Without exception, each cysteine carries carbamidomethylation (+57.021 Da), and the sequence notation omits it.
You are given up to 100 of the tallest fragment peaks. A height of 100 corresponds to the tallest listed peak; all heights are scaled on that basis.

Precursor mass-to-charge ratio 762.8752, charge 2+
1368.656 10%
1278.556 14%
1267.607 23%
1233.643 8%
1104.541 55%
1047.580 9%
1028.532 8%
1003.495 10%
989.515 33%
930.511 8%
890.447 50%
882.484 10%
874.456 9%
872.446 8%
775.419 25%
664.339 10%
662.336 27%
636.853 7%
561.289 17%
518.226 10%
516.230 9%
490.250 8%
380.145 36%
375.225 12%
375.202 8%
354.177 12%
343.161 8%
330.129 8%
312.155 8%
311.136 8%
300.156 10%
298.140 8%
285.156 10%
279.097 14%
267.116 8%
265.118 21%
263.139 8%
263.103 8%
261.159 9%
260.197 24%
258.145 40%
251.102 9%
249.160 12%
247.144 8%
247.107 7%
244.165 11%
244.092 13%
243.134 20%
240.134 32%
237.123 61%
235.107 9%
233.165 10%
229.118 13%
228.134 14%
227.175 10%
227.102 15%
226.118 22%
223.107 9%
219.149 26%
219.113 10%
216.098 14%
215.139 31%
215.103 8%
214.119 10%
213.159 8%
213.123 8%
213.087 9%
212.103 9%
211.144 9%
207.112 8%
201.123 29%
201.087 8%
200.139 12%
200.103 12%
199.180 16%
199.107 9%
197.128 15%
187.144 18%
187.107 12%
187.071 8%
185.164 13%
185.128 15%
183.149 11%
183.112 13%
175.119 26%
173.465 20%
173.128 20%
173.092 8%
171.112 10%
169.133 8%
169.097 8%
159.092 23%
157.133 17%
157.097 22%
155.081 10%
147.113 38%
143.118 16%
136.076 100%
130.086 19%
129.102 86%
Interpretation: GVTYDVDLTADDLK - very strong, 99%
Calculated mass: 1523.7355 Da
Matched intensity: 40%
Bonds covered: 12 of 13
Precursor neutral mass: 1523.736 Da
Peak identities:
136.076,Imm-Y
129.102,a2
1104.541,y10
890.447,y8
258.145,b3
147.113,y1
380.145,int. TYD
989.515,y9
240.134,b3-H2O
662.336,y6
775.419,y7
260.197,y2
1267.607,y11
157.097,b2
130.086,y1-NH3
561.289,y5
375.225,y3
1368.656,y12
518.226,b5-H2O
330.129,int. DVD
490.250,y4

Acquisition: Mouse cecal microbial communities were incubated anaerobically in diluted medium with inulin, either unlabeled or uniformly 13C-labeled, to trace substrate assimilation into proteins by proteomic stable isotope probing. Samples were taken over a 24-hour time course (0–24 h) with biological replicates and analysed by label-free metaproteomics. Proteins were cut into peptides with trypsin. Measured on Orbitrap Fusion (HCD).